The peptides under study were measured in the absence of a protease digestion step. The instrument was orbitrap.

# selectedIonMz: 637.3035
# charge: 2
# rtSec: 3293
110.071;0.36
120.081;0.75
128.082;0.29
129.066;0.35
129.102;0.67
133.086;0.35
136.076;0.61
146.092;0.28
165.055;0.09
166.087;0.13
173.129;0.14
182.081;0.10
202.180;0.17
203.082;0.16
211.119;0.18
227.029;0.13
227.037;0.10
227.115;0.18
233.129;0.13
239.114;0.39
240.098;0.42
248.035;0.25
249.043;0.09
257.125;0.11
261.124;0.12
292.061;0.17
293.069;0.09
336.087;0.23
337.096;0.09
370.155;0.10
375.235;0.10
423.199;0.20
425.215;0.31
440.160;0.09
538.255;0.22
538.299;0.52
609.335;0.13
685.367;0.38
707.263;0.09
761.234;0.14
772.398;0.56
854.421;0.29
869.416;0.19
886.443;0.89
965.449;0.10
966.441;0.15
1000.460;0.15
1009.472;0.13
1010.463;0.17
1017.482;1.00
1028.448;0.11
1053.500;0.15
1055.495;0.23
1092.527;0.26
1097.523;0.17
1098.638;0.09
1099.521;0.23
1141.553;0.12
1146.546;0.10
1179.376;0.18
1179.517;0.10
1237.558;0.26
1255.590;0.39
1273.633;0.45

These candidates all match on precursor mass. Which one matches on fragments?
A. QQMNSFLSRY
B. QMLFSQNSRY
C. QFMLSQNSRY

Option A, QQMNSFLSRY. A count of matched b and y ions gives 9 for A, 3 for B and 3 for C.

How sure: very high
Ion assignments: 182.081 y_1, 425.215 y_3, 538.299 y_4, 685.367 y_5, 772.398 y_6, 886.443 y_7, 1017.482 y_8, 257.125 b_2, 1092.527 b_9, 869.416 y_7-NH3, 1000.460 y_8-NH3, 239.114 b_2-H2O, 240.098 b_2-NH3, 370.155 b_3-H2O, 538.255 b_9-NH3++, 120.081 imm F, 136.076 imm Y